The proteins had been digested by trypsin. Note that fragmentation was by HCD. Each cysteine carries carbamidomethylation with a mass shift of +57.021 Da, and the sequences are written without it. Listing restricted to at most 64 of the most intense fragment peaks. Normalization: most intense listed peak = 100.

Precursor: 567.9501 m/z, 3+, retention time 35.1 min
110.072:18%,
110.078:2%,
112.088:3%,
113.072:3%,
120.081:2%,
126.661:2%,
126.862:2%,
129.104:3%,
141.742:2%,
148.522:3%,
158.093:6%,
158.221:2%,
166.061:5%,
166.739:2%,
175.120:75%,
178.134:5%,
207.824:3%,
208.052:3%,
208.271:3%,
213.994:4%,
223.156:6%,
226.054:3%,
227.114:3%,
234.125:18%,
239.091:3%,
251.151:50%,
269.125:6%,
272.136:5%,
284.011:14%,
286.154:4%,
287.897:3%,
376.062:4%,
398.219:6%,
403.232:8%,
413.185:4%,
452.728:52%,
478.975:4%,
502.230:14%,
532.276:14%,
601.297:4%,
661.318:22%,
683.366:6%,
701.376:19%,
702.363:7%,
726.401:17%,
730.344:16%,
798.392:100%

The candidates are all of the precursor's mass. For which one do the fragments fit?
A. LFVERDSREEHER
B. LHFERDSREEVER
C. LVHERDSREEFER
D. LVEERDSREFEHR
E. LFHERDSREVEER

B, that is, LHFERDSREEVER. Matched b and y ions: 1 for A, 9 for B, 1 for C, 1 for D and 7 for E.

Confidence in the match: 99%
Assigned peaks:
y1+	175.120
y3+	403.232
y4+	532.276
y5+	661.318
y7++	452.728
b2+	251.151
b3+	398.219
b5+	683.366
b6+	798.392
y1-NH3+	158.093
y2-H2O+	286.154
a2+	223.156
internal-RD	272.136
internal-SREE	502.230
imm. H	110.072
imm. R-NH3	112.088
imm. F	120.081